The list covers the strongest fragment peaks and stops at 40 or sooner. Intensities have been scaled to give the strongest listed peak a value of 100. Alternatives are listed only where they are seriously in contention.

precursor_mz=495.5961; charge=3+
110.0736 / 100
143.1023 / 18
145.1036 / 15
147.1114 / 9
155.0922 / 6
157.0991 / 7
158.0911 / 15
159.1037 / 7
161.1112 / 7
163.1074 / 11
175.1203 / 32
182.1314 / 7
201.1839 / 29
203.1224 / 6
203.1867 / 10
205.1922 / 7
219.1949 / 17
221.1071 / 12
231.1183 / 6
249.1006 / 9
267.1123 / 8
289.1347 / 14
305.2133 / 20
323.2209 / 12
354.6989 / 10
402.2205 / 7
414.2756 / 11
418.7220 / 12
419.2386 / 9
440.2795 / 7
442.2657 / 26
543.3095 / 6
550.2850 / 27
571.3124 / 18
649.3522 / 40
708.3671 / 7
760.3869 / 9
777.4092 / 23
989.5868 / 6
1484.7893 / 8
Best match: (+304.21)-HEHQVMLMR
Conf.: 99%
Close rivals: none in contention
Modified residues: an iTRAQ 8-plex tag on the N-terminus
Error: -2.0 ppm
Intensity explained: 62%
Bonds covered: 7 of 8
Protein: Non-POU domain-containing octamer-binding protein (NONO, Q15233)
Peak labels:
175.1203 y1
419.2386 y3
550.2850 y4
649.3522 y5
777.4092 y6
442.2657 b1
571.3124 b2
708.3671 b3
418.7220 b4 2+
158.0911 y1-NH3
289.1347 y2-NH3
402.2205 y3-NH3
760.3869 y6-NH3
414.2756 a1
543.3095 a2
110.0736 immonium H
305.2133 intact tag

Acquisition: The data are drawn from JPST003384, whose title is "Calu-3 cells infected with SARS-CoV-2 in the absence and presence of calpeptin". Origin (species): Homo sapiens. Conditions of this sample: strain: Calu-3; material: cells. Digested with trypsin. The data come from TripleTOF 5600.